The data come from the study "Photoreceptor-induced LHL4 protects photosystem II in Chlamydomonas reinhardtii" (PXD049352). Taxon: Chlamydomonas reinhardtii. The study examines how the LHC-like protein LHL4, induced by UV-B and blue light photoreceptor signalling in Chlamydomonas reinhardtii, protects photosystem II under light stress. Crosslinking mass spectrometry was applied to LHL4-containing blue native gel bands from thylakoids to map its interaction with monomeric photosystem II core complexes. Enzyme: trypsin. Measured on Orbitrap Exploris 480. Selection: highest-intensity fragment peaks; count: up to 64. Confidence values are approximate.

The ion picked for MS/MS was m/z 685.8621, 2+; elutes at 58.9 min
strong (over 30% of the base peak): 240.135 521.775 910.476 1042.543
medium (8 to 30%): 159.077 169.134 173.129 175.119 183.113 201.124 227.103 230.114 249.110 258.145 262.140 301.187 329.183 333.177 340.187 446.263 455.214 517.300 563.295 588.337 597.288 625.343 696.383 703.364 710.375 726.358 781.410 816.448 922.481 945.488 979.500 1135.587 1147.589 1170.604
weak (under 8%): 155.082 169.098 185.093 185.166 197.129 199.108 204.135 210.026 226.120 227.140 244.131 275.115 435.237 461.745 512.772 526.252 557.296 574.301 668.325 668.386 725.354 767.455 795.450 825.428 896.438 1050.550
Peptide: VTGAPELDAALADK (confidence 0.99)
Modifications: none | Calculated monoisotopic mass: 1369.7089 Da | Source protein: NADH:ubiquinone reductase (non-electrogenic) (CHLRE_19g750547v5, A0A2K3CNE3) | Organism: Chlamydomonas reinhardtii
Labelled peaks: internal-TG = 159.077; internal-AP = 169.098; a_2 = 173.129; b_2-18 = 183.113; internal-PE-28 = 199.108; b_2 = 201.124; internal-GAP = 226.120; internal-PE = 227.103; internal-TGA = 230.114; b_3-18 = 240.135; y_2-18 = 244.131; b_3 = 258.145; y_2 = 262.140; a_4 = 301.187; b_4 = 329.183; y_3 = 333.177; internal-PEL = 340.187; y_4 = 446.263; internal-PELD = 455.214; y_10-18(2+) = 512.772; y_5 = 517.300; y_10(2+) = 521.775; internal-PELDA = 526.252; y_11(2+) = 557.296; y_6 = 588.337; internal-PELDAA = 597.288; y_7 = 703.364; y_8 = 816.448; y_9 = 945.488; y_10 = 1042.543; y_12 = 1170.604